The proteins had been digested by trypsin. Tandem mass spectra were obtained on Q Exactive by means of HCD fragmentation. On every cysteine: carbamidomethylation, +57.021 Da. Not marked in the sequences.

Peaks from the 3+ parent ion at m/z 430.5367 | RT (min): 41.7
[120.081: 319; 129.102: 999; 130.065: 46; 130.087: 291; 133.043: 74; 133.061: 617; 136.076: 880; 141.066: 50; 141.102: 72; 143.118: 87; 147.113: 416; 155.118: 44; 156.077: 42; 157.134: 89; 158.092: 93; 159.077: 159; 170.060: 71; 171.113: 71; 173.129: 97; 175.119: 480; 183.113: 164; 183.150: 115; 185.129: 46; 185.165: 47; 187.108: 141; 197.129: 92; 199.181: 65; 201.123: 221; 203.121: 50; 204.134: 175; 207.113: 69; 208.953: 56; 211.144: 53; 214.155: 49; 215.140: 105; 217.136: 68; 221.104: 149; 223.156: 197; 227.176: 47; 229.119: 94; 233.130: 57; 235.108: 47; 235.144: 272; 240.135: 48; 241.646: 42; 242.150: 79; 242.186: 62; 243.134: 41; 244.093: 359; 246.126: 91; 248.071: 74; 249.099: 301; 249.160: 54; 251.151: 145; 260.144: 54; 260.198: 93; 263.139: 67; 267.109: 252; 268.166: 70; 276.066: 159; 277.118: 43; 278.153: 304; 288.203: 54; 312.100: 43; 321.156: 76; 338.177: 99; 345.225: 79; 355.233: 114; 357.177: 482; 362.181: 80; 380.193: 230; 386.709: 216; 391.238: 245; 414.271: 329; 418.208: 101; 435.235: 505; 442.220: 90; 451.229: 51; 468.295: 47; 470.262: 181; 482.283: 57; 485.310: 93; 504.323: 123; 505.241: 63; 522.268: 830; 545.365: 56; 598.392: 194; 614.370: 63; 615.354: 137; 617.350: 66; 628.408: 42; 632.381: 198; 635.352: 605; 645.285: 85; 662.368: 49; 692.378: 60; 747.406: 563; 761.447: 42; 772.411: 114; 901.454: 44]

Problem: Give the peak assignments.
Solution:
175.119	y1 +R
435.235	y3 +PY
522.268	y4 +S
635.352	y5 +I
772.411	y6 +H
386.709	y6²⁺
901.454	y7 +E
451.229	y7²⁺
276.066	b2 +DC
158.092	y1-NH3
321.156	y2-NH3
418.208	y3-NH3
505.241	y4-NH3
442.220	y7-H2O²⁺
248.071	a2
362.181	IEH-H2O internal
380.193	IEH internal
133.043	C(cam) immonium
136.076	Y immonium

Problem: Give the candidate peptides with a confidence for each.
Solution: DCIEHISPYR
Match confidence: 0.99

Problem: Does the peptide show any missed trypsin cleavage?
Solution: The peptide contains none.

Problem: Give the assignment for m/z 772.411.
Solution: mz=772.411; ion=y6; description=the last 6 residues (HISPYR), charge 1+

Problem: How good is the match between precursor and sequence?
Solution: Error +1.0 ppm vs. calculated m/z 430.5363.

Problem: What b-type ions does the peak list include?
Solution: b2.